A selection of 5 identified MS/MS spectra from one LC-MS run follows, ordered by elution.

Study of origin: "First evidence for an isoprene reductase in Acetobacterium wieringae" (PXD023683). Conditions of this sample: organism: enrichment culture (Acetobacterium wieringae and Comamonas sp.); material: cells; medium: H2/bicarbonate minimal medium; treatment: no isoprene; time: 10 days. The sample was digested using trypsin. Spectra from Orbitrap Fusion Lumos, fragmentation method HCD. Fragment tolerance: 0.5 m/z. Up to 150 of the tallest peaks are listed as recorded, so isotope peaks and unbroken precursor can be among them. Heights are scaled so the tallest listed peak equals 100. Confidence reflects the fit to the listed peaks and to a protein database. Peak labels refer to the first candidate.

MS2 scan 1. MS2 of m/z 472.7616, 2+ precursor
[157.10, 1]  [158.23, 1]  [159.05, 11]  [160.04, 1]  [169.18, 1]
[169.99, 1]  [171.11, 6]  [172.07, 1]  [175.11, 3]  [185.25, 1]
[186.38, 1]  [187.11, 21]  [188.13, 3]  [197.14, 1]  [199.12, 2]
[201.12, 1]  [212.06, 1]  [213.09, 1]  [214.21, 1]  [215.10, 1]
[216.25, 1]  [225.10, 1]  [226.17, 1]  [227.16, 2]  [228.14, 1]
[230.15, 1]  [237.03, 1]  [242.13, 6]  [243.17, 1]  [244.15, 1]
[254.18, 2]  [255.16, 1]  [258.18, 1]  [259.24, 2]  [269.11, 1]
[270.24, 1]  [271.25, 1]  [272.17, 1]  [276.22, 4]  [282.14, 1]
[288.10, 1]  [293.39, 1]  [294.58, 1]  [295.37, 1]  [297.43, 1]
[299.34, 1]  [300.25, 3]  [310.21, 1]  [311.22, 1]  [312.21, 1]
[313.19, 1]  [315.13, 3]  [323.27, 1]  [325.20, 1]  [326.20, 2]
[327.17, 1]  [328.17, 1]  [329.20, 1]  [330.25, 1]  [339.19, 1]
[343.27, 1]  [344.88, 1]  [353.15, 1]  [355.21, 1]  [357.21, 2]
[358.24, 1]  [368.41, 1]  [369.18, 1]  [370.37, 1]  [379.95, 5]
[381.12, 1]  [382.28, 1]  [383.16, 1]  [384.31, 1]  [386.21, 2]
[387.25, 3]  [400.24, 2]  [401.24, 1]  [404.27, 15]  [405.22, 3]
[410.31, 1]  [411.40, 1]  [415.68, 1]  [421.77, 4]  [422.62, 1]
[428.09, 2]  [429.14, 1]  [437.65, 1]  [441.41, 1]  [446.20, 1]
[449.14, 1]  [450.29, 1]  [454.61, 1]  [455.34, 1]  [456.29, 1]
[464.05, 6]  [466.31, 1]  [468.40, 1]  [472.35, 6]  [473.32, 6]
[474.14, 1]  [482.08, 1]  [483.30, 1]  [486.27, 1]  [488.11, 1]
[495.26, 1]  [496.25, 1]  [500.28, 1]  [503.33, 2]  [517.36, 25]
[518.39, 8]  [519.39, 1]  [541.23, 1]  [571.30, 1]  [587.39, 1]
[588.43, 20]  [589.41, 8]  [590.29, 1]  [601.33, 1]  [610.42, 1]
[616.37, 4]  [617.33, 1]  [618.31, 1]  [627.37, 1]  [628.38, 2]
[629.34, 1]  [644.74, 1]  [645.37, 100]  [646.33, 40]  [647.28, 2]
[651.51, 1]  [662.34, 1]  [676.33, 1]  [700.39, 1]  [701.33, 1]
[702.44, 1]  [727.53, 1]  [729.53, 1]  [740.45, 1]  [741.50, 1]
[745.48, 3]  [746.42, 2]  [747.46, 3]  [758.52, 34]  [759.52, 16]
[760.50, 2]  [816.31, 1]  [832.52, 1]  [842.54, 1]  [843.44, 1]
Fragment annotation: y1+ = 175.11 | y2+ = 276.22 | y3+ = 404.27 | y4+ = 517.36 | y5+ = 588.43 | y6+ = 645.37 | y7+ = 758.52 | y7++ = 379.95 | b2+ = 187.11 | b3+ = 300.25 | y3-NH3+ = 387.25 | y6-NH3+ = 628.38 | a2+ = 159.05 | y3+ iso1 = 405.22 | y4+ iso1 = 518.39 | y5+ iso1 = 589.41 | y6-NH3+ iso1 = 629.34 | y6+ iso1 = 646.33 | y7+ iso1 = 759.52
Leading candidate: GQ[Deamidated]LGAIQTR
Assignment confidence: 98%
Close rivals: none

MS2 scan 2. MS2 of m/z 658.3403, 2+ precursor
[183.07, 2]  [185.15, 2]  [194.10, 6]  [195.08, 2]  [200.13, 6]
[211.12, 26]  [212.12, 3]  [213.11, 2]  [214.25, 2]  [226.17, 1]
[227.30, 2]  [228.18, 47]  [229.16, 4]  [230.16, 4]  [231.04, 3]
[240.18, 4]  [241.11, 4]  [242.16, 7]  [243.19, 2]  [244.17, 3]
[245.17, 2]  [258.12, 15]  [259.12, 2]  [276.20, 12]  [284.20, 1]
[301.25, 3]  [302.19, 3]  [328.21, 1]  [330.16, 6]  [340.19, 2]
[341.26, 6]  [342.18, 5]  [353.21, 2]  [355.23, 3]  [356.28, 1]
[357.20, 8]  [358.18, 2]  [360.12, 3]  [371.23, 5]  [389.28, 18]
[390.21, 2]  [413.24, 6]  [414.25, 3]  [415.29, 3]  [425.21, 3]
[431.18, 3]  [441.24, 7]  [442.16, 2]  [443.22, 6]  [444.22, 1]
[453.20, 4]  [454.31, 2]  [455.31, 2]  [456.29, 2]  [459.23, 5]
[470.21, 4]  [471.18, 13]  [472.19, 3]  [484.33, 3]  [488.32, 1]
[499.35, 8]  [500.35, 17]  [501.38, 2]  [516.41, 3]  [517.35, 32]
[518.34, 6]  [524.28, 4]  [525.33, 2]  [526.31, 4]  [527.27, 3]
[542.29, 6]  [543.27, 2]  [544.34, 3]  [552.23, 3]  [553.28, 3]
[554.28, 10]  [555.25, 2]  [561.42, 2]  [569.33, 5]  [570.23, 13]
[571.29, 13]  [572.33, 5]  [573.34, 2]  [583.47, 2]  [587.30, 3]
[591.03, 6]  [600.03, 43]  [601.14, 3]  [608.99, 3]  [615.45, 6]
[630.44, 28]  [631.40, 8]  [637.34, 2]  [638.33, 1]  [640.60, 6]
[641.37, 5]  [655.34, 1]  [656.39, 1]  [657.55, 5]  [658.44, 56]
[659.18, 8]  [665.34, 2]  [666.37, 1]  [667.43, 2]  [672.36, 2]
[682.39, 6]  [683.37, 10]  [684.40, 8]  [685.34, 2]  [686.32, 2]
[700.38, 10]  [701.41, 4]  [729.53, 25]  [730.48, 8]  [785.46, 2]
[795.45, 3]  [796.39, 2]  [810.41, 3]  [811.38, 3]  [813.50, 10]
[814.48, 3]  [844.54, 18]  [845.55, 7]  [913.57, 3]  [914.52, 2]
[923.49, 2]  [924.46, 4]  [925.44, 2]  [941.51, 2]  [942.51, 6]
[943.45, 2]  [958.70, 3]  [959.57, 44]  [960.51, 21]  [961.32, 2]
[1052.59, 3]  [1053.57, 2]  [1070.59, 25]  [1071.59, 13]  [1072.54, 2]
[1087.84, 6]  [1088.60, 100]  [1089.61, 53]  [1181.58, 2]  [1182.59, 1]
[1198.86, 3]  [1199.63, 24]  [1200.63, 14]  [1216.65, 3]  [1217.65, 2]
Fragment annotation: y2+ = 276.20 | y3+ = 389.28 | y4+ = 517.35 | y5+ = 630.44 | y6+ = 729.53 | y7+ = 844.54 | y8+ = 959.57 | y9+ = 1088.60 | y10+ = 1216.65 | b2+ = 228.18 | b3+ = 357.20 | b5+ = 587.30 | y2-H2O+ = 258.12 | y3-H2O+ = 371.23 | y4-H2O+ = 499.35 | y4-NH3+ = 500.35 | y8-NH3+ = 942.51 | y9-H2O+ = 1070.59 | y10-NH3+ = 1199.63 | y10-H2O++ = 600.03 | b2-NH3+ = 211.12 | b3-NH3+ = 340.19 | b5-H2O+ = 569.33 | b5-NH3+ = 570.23 | a2+ = 200.13 | b3+ iso1 = 358.18 | y3+ iso1 = 390.21 | y4-NH3+ iso1 = 501.38 | y4+ iso1 = 518.34 | y5+ iso1 = 631.40 | y6+ iso1 = 730.48 | y7+ iso1 = 845.55 | y8-NH3+ iso1 = 943.45 | y8+ iso1 = 960.51 | y9+ iso1 = 1089.61 | y10-NH3+ iso1 = 1200.63 | y10+ iso1 = 1217.65
Leading candidate: VQEN[Deamidated]DVIQIEK
Assignment confidence: 95%
Close rivals: none

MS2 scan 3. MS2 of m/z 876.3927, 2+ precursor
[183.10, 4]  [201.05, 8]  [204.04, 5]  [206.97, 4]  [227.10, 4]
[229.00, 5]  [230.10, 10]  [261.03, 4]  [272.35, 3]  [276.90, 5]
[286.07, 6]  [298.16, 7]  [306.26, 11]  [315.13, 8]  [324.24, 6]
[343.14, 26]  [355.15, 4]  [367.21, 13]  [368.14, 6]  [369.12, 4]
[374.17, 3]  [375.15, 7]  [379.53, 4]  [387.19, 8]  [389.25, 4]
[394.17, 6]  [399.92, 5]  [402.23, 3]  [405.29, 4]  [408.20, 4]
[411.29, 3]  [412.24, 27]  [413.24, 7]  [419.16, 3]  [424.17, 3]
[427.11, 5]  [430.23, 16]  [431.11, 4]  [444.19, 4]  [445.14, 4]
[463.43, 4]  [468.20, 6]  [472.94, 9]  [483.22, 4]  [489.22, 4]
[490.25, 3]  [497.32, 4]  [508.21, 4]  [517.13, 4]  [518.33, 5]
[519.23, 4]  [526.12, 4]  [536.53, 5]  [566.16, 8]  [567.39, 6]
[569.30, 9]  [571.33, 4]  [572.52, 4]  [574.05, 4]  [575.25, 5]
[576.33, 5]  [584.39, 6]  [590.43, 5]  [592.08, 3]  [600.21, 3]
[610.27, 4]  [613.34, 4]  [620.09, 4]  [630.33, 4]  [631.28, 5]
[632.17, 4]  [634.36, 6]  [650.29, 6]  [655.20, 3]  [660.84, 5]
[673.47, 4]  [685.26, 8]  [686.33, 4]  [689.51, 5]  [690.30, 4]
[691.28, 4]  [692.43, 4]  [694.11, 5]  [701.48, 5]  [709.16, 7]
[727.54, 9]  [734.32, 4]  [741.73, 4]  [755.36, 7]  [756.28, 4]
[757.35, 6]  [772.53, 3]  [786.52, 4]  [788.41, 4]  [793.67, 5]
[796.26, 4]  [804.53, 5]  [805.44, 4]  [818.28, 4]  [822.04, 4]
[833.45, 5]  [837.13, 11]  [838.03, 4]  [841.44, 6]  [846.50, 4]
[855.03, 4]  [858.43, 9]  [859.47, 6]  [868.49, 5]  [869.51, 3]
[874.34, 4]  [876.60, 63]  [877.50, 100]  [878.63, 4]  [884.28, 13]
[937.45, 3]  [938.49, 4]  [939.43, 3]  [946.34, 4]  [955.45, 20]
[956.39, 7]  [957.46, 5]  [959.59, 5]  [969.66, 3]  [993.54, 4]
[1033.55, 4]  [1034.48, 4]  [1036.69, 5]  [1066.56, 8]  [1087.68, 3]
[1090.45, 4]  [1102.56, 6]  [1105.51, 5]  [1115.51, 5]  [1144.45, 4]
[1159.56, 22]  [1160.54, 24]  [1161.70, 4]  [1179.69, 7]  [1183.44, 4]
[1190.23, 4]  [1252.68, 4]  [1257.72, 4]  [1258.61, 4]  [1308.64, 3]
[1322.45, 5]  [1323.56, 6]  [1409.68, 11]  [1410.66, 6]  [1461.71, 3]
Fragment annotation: y3+ = 367.21 | y4+ = 468.20 | y5+ = 569.30 | y7+ = 755.36 | y8+ = 884.28 | y9+ = 955.45 | y10+ = 1102.56 | y11+ = 1159.56 | y13+ = 1409.68 | b2+ = 230.10 | b3+ = 343.14 | b4+ = 430.23 | b6+ = 650.29 | b8+ = 868.49 | b11+ = 1183.44 | y9-H2O+ = 937.45 | b4-H2O+ = 412.24 | b5-H2O+ = 575.25 | a3+ = 315.13 | a4+ = 402.23 | b4-H2O+ iso1 = 413.24 | b4+ iso1 = 431.11 | y7+ iso1 = 756.28 | b8+ iso1 = 869.51 | y9+ iso1 = 956.39 | y13+ iso1 = 1410.66
Leading candidate: [Carbamyl]-ADISYGFAEADTTYGK
Assignment confidence: 90%
Close rivals: none

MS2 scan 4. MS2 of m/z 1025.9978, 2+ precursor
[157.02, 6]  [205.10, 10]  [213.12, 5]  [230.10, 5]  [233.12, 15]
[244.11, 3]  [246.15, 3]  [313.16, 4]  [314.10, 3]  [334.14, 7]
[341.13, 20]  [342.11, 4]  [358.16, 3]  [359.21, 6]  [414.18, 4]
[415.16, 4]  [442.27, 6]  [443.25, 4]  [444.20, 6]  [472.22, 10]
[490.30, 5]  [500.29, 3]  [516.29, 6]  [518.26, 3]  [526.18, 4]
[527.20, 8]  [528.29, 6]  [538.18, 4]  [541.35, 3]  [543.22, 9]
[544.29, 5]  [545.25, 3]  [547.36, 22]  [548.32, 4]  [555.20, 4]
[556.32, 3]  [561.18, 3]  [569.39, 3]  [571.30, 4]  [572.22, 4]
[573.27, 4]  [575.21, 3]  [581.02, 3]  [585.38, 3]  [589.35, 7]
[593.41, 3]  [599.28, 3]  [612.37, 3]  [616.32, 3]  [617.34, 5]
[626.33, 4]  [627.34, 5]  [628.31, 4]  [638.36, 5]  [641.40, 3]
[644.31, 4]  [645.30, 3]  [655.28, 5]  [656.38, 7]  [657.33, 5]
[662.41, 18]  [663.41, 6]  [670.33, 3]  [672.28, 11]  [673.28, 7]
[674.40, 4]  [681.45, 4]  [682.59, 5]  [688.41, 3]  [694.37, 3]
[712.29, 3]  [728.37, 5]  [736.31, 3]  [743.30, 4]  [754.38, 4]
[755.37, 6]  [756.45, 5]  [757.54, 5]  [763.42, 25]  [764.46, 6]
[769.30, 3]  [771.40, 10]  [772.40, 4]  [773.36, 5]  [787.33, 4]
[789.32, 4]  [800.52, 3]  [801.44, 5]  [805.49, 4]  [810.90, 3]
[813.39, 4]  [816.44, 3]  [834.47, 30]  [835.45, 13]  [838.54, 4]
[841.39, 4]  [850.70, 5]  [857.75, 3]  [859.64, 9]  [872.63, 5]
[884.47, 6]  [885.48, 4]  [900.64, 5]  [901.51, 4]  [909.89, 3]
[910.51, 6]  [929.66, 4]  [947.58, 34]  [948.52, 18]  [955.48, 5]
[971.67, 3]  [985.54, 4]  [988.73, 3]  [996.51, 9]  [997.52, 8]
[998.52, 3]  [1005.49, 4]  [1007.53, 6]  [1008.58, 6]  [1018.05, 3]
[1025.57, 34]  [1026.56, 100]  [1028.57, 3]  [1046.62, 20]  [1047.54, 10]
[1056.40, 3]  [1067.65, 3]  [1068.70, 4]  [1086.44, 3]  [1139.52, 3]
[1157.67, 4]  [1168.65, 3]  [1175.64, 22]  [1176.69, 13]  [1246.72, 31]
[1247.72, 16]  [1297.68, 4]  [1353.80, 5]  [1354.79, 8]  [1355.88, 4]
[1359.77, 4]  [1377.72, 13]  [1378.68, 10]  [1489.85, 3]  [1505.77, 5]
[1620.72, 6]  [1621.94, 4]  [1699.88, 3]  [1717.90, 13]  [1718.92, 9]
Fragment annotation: y2+ = 246.15 | y3+ = 359.21 | y4+ = 490.30 | y5+ = 547.36 | y6+ = 662.41 | y7+ = 763.42 | y8+ = 834.47 | y9+ = 947.58 | y10+ = 1046.62 | y11+ = 1175.64 | y12+ = 1246.72 | y13+ = 1377.72 | y14+ = 1505.77 | y15++ = 810.90 | y16+ = 1717.90 | y16++ = 859.64 | b2+ = 233.12 | b3+ = 334.14 | b7+ = 805.49 | b9+ = 1005.49 | y8-H2O+ = 816.44 | y10-H2O+ = 1028.57 | y11-H2O+ = 1157.67 | y13-H2O+ = 1359.77 | y16-H2O+ = 1699.88 | b6-H2O+ = 656.38 | b7-H2O+ = 787.33 | a2+ = 205.10 | a5+ = 518.26 | y5+ iso1 = 548.32 | y6+ iso1 = 663.41 | y7+ iso1 = 764.46 | y8+ iso1 = 835.45 | y9+ iso1 = 948.52 | y10+ iso1 = 1047.54 | y11+ iso1 = 1176.69 | y12+ iso1 = 1247.72 | y13+ iso1 = 1378.68 | y16+ iso1 = 1718.92
Leading candidate: TMTPDQMAEVLATN[Deamidated]GMLVK
Assignment confidence: 98%
Close rivals: none

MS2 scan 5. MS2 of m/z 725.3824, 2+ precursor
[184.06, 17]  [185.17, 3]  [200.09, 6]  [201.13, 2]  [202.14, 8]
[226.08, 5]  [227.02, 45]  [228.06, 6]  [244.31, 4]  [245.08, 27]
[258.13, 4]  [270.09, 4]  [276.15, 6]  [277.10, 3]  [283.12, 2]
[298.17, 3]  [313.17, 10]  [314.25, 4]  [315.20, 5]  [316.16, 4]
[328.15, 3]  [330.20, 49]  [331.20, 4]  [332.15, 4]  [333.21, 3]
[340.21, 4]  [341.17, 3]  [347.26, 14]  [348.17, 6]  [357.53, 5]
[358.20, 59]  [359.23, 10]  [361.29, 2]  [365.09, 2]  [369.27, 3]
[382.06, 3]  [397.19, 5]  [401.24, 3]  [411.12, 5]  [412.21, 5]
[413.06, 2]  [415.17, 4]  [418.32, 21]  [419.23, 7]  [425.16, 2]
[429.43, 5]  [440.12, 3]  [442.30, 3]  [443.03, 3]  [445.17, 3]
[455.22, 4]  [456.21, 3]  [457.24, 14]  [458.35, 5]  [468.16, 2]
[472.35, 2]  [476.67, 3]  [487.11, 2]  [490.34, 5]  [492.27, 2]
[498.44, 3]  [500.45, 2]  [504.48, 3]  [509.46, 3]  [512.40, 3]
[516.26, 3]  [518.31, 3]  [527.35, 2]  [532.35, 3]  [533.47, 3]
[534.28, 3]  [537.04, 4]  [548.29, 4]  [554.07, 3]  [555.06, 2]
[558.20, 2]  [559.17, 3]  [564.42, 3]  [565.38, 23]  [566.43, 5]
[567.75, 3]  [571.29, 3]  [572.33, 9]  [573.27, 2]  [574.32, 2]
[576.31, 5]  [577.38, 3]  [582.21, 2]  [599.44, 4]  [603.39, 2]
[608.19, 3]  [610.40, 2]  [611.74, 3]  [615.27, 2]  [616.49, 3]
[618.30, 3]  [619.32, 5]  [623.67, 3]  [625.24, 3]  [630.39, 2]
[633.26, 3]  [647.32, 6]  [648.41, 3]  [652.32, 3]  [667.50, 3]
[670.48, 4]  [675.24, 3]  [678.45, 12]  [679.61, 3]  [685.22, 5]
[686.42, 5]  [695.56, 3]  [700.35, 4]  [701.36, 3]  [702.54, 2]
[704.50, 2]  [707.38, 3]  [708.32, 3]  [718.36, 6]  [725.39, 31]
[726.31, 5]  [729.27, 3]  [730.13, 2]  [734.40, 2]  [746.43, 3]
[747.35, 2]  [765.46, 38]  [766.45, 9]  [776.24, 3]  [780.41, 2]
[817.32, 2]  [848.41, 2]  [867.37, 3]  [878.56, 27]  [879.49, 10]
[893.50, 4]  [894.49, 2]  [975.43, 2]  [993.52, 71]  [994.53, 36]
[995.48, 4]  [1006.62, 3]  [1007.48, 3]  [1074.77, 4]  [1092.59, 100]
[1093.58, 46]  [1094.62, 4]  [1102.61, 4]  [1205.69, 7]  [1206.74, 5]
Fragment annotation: y2+ = 276.15 | y3+ = 347.26 | y4+ = 418.32 | y5+ = 565.38 | y6+ = 678.45 | y7+ = 765.46 | y8+ = 878.56 | y9+ = 993.52 | y10+ = 1092.59 | y11+ = 1205.69 | b2+ = 245.08 | b3+ = 358.20 | b4+ = 457.24 | b5+ = 572.33 | y4-NH3+ = 401.24 | y5-NH3+ = 548.29 | b2-H2O+ = 227.02 | b3-H2O+ = 340.21 | a3+ = 330.20 | b3+ iso1 = 359.23 | y4+ iso1 = 419.23 | b4+ iso1 = 458.35 | y5+ iso1 = 566.43 | b5+ iso1 = 573.27 | y6+ iso1 = 679.61 | y7+ iso1 = 766.45 | y8+ iso1 = 879.49 | y9+ iso1 = 994.53 | y10+ iso1 = 1093.58 | y11+ iso1 = 1206.74
Leading candidate: [Carbamyl]-SNIVDLSLFAAEK
Assignment confidence: 90%
Close rivals: none